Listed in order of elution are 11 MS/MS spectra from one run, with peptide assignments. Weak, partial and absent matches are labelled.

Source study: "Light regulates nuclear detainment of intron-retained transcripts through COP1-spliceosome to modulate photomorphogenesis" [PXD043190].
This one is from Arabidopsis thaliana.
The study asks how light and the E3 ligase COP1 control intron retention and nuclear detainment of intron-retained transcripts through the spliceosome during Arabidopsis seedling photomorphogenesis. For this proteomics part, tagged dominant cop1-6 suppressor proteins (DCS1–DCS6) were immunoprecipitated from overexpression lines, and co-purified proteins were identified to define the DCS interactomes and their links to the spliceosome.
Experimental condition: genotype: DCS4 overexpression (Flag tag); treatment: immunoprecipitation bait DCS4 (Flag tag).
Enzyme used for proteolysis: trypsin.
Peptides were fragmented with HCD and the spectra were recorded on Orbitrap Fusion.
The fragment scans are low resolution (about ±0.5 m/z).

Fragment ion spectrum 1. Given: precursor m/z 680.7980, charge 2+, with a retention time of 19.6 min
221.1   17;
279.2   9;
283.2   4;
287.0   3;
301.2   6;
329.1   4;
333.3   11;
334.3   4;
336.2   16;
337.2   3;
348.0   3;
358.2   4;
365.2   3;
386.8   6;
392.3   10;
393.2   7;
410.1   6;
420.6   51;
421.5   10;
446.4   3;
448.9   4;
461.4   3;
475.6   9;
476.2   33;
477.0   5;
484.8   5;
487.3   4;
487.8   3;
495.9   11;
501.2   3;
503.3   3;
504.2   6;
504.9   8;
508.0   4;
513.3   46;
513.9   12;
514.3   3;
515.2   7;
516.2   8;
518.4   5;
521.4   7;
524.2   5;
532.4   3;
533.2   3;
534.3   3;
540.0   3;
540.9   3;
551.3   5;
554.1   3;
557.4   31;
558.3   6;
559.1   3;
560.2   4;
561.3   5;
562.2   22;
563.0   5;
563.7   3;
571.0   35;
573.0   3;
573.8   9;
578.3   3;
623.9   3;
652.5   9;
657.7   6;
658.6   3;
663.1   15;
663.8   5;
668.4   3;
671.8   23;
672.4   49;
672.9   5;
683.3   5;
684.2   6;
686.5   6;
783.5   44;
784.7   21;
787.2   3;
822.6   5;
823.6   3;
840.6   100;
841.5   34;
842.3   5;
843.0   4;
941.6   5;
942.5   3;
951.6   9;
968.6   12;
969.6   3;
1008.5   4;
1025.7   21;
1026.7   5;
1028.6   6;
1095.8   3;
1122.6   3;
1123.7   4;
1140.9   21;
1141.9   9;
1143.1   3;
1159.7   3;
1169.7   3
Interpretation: GYDGQGPEHSSAR
Probability: 0.99
Calculated monoisotopic mass: 1359.5804 Da
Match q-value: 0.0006
What each peak is: [(221.1, "b2"), (333.3, "y3"), (336.2, "b3"), (365.2, "a4"), (392.3, "y7^2"), (420.6, "y4"), (421.5, "y4 iso1"), (503.3, "b5-18"), (504.2, "b5-17"), (513.3, "y10^2"), (521.4, "b5"), (557.4, "y5"), (558.3, "y5 iso1"), (561.3, "b6-17"), (571.0, "y11^2"), (578.3, "b6"), (652.5, "y12^2"), (668.4, "y6-18"), (671.8, "precursor-18^2"), (686.5, "y6"), (783.5, "y7"), (822.6, "y8-18"), (840.6, "y8"), (841.5, "y8 iso1"), (941.6, "b9"), (942.5, "b9 iso1"), (951.6, "y9-17"), (968.6, "y9"), (969.6, "y9 iso1"), (1025.7, "y10"), (1026.7, "y10 iso1"), (1028.6, "b10"), (1122.6, "y11-18"), (1140.9, "y11"), (1141.9, "y11 iso1")]

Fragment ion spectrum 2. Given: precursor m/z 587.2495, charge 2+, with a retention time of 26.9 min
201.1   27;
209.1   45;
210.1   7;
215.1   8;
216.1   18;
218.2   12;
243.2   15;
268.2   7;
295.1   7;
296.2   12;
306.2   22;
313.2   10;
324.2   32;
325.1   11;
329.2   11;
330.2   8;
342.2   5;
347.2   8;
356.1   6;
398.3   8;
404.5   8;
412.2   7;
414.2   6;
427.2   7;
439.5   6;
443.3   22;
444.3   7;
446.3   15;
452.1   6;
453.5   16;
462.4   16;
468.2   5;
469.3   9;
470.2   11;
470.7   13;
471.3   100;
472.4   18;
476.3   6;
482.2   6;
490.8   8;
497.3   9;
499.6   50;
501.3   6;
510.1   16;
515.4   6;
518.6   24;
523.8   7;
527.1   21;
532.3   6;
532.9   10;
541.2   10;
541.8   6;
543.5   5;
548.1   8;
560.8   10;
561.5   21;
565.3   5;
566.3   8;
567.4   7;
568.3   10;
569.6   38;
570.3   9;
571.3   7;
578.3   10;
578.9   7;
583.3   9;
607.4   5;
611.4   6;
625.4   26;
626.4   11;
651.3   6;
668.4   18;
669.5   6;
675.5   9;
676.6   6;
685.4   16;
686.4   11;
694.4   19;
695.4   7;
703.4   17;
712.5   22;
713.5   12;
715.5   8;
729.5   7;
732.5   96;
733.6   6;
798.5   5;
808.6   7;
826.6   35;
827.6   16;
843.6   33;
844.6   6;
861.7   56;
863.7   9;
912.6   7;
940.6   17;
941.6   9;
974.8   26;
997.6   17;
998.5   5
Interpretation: HADFPGSNNGTG
Probability: 0.99
Calculated monoisotopic mass: 1172.4847 Da
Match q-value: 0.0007
What each peak is: [(209.1, "b2"), (296.2, "a3"), (306.2, "b3-18"), (324.2, "b3"), (443.3, "a4"), (462.4, "y5"), (471.3, "b4"), (472.4, "b4 iso1"), (499.6, "b10^2"), (532.3, "y6-17"), (568.3, "b5"), (578.3, "precursor-18^2"), (607.4, "b6-18"), (625.4, "b6"), (626.4, "b6 iso1"), (685.4, "y8-18"), (694.4, "b7-18"), (695.4, "b7-18 iso1"), (703.4, "y8"), (712.5, "b7"), (713.5, "b7 iso1"), (798.5, "a8"), (808.6, "b8-18"), (826.6, "b8"), (827.6, "b8 iso1"), (940.6, "b9"), (941.6, "b9 iso1"), (997.6, "b10"), (998.5, "b10 iso1")]

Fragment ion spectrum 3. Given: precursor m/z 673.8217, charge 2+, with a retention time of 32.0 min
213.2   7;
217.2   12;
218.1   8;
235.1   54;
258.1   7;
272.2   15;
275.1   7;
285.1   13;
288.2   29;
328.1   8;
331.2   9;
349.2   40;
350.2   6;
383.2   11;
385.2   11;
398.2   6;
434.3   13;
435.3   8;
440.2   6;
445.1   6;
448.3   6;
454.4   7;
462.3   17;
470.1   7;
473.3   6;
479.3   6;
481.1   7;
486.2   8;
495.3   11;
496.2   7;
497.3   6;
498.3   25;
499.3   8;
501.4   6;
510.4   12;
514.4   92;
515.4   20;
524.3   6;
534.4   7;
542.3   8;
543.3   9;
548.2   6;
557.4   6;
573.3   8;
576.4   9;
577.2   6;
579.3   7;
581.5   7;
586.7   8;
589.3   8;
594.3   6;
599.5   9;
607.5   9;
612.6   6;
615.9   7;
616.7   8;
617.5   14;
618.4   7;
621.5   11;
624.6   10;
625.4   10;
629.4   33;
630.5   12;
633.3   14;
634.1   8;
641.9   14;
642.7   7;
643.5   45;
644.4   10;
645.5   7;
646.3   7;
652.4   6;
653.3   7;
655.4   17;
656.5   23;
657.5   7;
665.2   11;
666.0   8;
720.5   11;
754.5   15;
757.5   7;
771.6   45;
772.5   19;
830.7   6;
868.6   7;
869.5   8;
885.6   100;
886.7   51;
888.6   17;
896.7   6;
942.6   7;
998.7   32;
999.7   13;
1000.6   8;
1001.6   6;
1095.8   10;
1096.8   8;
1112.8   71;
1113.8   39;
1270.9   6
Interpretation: SM(+15.99)NLNQEPEIR
Probability: 0.99
Calculated monoisotopic mass: 1345.6296 Da
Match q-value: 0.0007
What each peak is: [(217.2, "b2-18"), (235.1, "b2"), (288.2, "y2"), (331.2, "b3-18"), (349.2, "b3"), (350.2, "b3 iso1"), (434.3, "a4"), (462.3, "b4"), (514.4, "y4"), (515.4, "y4 iso1"), (576.4, "b5"), (643.5, "y5"), (644.4, "y5 iso1"), (665.2, "precursor-18^2"), (754.5, "y6-17"), (771.6, "y6"), (772.5, "y6 iso1"), (885.6, "y7"), (886.7, "y7 iso1"), (998.7, "y8"), (999.7, "y8 iso1"), (1112.8, "y9"), (1113.8, "y9 iso1")]

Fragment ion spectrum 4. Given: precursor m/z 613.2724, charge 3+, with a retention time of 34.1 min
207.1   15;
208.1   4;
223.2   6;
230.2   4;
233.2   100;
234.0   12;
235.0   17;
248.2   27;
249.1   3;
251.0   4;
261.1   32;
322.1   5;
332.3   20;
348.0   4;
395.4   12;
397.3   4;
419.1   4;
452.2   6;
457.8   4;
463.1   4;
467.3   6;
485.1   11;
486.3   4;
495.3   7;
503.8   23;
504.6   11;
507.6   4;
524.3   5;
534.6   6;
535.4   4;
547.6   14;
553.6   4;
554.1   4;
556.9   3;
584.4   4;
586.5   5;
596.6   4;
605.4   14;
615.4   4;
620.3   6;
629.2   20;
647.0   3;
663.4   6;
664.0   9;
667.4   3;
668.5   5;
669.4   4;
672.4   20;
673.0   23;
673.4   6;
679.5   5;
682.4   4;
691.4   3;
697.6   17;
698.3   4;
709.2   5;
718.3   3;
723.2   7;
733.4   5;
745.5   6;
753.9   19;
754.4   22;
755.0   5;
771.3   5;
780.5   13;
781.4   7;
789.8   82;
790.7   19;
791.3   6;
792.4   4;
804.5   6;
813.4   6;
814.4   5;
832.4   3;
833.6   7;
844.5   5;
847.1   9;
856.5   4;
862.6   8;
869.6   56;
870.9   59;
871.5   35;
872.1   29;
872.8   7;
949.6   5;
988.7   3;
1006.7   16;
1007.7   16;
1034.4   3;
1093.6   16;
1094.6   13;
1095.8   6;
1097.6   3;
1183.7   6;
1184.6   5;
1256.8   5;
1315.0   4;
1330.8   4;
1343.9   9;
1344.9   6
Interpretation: PYAYSYSHGDSSAGFTK
Probability: 0.99
Calculated monoisotopic mass: 1836.7955 Da
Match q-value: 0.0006
What each peak is: [(233.2, "a2"), (248.2, "y2"), (261.1, "b2"), (332.3, "b3"), (395.4, "y3"), (452.2, "y4"), (485.1, "b8^2"), (503.8, "y10^2"), (547.6, "y11^2"), (629.2, "y12^2"), (672.4, "y13^2"), (697.6, "y7"), (745.5, "b6"), (753.9, "y14^2"), (780.5, "y15-18^2"), (789.8, "y15^2"), (832.4, "b7"), (869.6, "y9"), (870.9, "y16^2"), (1006.7, "y10"), (1093.6, "y11"), (1094.6, "y11 iso1"), (1256.8, "y12"), (1343.9, "y13"), (1344.9, "y13 iso1")]

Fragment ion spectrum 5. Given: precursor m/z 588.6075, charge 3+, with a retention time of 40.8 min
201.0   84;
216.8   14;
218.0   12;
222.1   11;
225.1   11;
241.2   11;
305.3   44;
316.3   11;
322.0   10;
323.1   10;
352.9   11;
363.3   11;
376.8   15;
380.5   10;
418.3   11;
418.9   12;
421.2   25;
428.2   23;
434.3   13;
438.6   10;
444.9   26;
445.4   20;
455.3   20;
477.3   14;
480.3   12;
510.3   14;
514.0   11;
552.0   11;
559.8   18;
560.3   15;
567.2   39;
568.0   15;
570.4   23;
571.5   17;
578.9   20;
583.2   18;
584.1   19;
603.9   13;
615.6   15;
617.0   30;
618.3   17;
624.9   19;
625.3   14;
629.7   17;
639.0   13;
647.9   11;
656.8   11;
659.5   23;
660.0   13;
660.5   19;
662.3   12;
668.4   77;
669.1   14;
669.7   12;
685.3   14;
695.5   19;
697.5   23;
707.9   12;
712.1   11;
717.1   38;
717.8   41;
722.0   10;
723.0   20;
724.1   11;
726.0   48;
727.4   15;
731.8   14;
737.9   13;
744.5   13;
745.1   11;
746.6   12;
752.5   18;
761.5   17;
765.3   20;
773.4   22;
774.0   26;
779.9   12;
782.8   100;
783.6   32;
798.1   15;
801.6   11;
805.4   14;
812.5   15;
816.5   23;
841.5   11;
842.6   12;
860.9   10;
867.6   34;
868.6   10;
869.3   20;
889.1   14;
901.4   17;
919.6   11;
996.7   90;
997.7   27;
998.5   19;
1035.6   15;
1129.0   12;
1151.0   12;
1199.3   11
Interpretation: SLLDSN(+0.98)HEDGNYISAK
Probability: 0.98
Calculated monoisotopic mass: 1762.8010 Da
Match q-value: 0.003
What each peak is: [(201.0, "b2"), (305.3, "y3"), (418.3, "y4"), (434.3, "y8^2"), (567.2, "y10^2"), (624.9, "y11^2"), (668.4, "y12^2"), (695.5, "y6"), (717.1, "y13-18^2"), (726.0, "y13^2"), (752.5, "y7"), (782.8, "y14^2"), (867.6, "y8"), (868.6, "y8 iso1"), (996.7, "y9"), (997.7, "y9 iso1")]

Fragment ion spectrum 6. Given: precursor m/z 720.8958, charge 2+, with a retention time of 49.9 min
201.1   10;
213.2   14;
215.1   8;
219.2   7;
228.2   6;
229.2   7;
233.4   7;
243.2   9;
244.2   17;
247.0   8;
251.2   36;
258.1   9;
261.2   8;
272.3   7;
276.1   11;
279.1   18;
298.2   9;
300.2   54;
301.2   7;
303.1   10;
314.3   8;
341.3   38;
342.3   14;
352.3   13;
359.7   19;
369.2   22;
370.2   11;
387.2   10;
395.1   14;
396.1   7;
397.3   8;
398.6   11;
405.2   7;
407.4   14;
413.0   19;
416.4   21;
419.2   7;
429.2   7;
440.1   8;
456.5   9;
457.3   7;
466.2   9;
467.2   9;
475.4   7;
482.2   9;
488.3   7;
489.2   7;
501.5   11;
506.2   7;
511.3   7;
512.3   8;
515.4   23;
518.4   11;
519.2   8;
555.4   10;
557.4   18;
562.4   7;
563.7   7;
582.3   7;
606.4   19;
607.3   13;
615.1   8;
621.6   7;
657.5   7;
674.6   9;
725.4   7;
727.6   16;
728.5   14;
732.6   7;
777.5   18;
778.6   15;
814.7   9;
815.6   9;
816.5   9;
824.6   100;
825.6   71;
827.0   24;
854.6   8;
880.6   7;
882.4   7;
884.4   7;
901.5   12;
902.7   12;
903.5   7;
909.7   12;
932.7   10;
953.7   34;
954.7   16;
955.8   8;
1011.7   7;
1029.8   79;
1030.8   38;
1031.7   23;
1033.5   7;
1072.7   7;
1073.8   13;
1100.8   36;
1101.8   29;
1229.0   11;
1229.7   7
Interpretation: LVQFEPGLTSPPR
Probability: 0.99
Calculated monoisotopic mass: 1439.7773 Da
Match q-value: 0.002
What each peak is: [(213.2, "b2"), (272.3, "y2"), (341.3, "b3"), (352.3, "y3-17"), (369.2, "y3"), (413.0, "y8^2"), (456.5, "y4"), (488.3, "b4"), (557.4, "y5"), (615.1, "y11^2"), (727.6, "y7"), (824.6, "y8"), (953.7, "y9"), (954.7, "y9 iso1"), (1072.7, "b10"), (1100.8, "y10"), (1101.8, "y10 iso1")]

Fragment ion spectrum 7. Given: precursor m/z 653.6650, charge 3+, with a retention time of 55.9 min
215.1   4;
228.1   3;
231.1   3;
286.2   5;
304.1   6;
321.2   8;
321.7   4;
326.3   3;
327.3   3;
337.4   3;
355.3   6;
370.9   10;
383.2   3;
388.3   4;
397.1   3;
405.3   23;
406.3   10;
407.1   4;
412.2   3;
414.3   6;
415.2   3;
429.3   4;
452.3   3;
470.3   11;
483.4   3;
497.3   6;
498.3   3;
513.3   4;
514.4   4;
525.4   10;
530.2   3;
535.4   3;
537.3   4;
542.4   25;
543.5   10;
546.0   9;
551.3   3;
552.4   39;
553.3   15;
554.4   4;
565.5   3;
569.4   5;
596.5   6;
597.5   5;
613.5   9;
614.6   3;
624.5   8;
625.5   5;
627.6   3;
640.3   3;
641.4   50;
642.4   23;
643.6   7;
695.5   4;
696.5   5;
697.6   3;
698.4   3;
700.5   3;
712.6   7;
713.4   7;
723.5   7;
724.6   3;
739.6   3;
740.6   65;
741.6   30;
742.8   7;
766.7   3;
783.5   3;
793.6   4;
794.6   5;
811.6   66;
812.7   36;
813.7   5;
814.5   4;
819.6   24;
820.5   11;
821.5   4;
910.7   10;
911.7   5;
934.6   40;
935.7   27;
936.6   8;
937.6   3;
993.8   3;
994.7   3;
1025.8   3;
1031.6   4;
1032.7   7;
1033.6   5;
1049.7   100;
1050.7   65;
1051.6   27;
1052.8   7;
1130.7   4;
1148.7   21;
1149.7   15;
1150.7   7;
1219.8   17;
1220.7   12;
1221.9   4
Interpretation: KGENLVVAVDDD(-18.01)GLFTER
Probability: 0.65
Alternative assignments: KGENLVVAVDD(-18.01)DGLFTER [0.20]
What each peak is, taking the likeliest candidate: [(321.2, "b6^2"), (370.9, "b7^2"), (388.3, "y3-17"), (405.3, "y3"), (525.4, "y9^2"), (535.4, "y4-17"), (542.4, "b5"), (543.5, "b5 iso1"), (552.4, "y4"), (553.3, "y4 iso1"), (613.5, "a6"), (624.5, "b6-17"), (625.5, "b6-17 iso1"), (641.4, "b6"), (642.4, "b6 iso1"), (740.6, "b7"), (741.6, "b7 iso1"), (793.6, "b8-18"), (794.6, "b8-17"), (811.6, "b8"), (812.7, "b8 iso1"), (819.6, "y7"), (820.5, "y7 iso1"), (910.7, "b9"), (911.7, "b9 iso1"), (934.6, "y8"), (935.7, "y8 iso1"), (1025.8, "b10"), (1049.7, "y9"), (1050.7, "y9 iso1"), (1148.7, "y10"), (1149.7, "y10 iso1"), (1219.8, "y11 or b12-18")]

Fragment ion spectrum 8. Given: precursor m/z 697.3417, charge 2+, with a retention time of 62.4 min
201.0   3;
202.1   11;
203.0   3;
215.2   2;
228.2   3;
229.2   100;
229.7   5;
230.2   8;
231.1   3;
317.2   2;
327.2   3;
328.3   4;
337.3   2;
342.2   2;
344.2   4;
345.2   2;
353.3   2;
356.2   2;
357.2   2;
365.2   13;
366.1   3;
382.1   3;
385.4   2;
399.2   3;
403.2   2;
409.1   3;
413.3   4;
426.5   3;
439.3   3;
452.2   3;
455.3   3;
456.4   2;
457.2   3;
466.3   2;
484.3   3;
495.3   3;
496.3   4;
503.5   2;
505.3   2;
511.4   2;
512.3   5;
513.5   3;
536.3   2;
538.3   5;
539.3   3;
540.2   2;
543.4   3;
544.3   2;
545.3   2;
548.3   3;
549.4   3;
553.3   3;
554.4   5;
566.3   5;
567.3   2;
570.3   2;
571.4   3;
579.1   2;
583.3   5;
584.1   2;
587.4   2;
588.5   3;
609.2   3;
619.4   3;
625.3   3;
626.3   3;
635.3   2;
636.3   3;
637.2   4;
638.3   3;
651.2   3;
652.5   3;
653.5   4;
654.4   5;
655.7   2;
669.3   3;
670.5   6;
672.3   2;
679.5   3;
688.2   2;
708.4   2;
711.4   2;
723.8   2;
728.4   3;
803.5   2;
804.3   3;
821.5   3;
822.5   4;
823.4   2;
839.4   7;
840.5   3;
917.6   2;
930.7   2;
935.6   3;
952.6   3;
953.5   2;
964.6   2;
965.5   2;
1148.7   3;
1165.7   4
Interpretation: SNYMSAGQINVPI
Probability: 0.99
Calculated monoisotopic mass: 1392.6708 Da
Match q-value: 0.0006
What each peak is: [(202.1, "b2"), (229.2, "y2"), (328.3, "y3"), (337.3, "a3"), (365.2, "b3"), (366.1, "b3 iso1"), (496.3, "b4"), (566.3, "b5-17"), (567.3, "b5-17 iso1"), (583.3, "b5"), (584.1, "b5 iso1"), (636.3, "b6-18"), (654.4, "b6"), (711.4, "b7"), (821.5, "b8-18"), (822.5, "b8-17"), (823.4, "b8-17 iso1"), (839.4, "b8"), (840.5, "b8 iso1"), (952.6, "b9"), (1165.7, "b11")]

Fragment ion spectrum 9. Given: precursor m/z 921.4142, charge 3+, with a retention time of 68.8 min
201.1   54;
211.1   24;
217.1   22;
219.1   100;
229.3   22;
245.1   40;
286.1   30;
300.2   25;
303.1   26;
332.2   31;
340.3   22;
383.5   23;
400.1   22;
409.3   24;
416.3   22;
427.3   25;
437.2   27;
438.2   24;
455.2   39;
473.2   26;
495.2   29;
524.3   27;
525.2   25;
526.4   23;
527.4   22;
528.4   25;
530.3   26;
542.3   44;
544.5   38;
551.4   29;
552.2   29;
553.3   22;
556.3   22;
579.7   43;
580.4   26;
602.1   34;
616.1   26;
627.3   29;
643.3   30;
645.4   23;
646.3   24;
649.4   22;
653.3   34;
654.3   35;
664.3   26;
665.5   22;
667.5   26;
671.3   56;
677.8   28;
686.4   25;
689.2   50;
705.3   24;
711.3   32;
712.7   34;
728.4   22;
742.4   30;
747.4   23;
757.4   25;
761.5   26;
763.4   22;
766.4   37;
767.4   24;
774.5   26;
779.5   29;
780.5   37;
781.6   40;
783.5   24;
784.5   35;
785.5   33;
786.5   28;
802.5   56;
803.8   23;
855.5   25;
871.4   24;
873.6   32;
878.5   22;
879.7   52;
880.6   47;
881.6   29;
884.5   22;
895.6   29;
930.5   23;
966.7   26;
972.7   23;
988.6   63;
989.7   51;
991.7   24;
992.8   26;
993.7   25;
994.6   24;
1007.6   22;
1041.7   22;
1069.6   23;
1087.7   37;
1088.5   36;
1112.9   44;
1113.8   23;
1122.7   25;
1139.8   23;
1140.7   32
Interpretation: EVEDSELADVAAVSAGNNDEIGNMIAE
Probability: 0.90
Calculated monoisotopic mass: 2761.2236 Da
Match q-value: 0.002
What each peak is: [(229.3, "b2"), (332.2, "y3"), (340.3, "b3-18"), (473.2, "b4"), (747.4, "y7"), (774.5, "a7"), (784.5, "b7-18"), (802.5, "b7"), (855.5, "b8-18"), (873.6, "b8"), (988.6, "b9"), (989.7, "b9 iso1"), (991.7, "y9"), (1069.6, "b10-18"), (1087.7, "b10"), (1140.7, "b11-18")]

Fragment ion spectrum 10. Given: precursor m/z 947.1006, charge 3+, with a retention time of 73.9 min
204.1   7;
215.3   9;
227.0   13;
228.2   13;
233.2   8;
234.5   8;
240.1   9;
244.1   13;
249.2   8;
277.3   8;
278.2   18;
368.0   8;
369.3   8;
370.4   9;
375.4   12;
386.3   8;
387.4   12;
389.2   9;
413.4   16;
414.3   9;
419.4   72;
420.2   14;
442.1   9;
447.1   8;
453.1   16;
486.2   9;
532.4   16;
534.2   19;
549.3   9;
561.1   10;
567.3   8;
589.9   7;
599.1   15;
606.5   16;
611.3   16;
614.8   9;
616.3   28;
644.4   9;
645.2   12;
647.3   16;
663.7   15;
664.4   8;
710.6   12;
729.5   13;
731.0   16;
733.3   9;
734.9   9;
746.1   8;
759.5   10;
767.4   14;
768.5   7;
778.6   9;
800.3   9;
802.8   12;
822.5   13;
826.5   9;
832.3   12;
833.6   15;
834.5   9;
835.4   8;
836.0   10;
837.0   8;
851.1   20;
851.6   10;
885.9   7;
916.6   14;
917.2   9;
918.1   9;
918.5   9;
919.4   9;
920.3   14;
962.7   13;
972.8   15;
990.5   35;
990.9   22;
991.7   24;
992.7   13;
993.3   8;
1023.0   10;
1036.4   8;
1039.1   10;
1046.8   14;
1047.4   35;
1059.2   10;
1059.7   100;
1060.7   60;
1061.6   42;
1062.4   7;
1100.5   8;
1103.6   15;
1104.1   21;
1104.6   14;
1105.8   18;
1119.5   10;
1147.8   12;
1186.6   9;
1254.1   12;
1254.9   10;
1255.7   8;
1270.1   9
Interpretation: GLGGEGYLNFMGNEFGHPEWIDFPR
Probability: 0.99
Calculated monoisotopic mass: 2838.2860 Da
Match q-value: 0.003
What each peak is: [(419.4, "y3"), (420.2, "y3 iso1"), (534.2, "y4"), (599.1, "b12^2 or y9^2"), (647.3, "y5"), (729.5, "b8-18"), (822.5, "y13^2 or b16^2"), (833.6, "y6"), (834.5, "y6 iso1"), (851.1, "y14^2"), (916.6, "y15^2"), (962.7, "y7"), (1047.4, "y17^2"), (1059.7, "y8"), (1060.7, "y8 iso1"), (1103.6, "y18^2")]

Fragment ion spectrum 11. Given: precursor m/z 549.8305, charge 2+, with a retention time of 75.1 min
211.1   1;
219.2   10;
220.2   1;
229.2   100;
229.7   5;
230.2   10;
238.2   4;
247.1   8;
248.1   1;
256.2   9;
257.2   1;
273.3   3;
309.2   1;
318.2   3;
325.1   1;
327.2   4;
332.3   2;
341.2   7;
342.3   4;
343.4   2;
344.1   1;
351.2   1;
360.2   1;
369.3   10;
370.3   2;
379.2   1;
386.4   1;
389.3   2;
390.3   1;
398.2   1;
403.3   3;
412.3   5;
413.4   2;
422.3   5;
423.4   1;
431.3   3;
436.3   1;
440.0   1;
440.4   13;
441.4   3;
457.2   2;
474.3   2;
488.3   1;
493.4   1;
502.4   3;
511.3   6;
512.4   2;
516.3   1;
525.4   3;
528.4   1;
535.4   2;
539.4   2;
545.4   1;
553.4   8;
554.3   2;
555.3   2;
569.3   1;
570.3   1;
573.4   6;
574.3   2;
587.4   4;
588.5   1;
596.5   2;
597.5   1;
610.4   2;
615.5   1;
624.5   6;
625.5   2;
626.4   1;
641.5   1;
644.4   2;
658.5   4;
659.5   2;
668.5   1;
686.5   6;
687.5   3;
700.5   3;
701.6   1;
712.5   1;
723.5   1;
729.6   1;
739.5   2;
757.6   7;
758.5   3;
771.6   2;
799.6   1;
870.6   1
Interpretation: FVAPSAIALPL
Probability: 0.99
Calculated monoisotopic mass: 1097.6485 Da
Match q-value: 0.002
What each peak is: [(219.2, "a2"), (229.2, "y2"), (247.1, "b2"), (318.2, "b3"), (502.4, "b5"), (573.4, "b6"), (574.3, "b6 iso1"), (686.5, "b7"), (687.5, "b7 iso1"), (757.6, "b8"), (758.5, "b8 iso1")]